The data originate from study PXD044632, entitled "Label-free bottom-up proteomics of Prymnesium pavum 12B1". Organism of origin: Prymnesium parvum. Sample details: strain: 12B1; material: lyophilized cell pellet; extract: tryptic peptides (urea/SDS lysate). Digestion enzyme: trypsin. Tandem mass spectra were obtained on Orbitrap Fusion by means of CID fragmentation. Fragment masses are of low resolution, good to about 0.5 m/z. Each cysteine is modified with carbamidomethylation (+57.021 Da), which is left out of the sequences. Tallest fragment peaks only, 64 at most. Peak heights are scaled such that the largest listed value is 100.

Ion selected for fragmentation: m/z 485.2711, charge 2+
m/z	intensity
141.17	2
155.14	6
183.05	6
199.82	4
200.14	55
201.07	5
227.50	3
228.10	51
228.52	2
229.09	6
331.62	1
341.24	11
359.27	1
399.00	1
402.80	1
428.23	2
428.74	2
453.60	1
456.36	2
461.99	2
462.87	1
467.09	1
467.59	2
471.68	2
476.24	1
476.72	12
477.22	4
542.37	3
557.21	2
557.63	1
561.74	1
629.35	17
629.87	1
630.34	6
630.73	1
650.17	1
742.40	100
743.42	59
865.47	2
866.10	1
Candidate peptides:
1. NIISFFTK [90%]
Modifications: none | Calculated mass: 968.5331 Da | Bonds covered: 4 of 7 | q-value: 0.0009
Peaks accounted for: y4 (542.37), y5 (629.35), y6 (742.40), y7²⁺ (428.74), b2 (228.10), b3 (341.24), a2 (200.14), y6 isotope (743.42)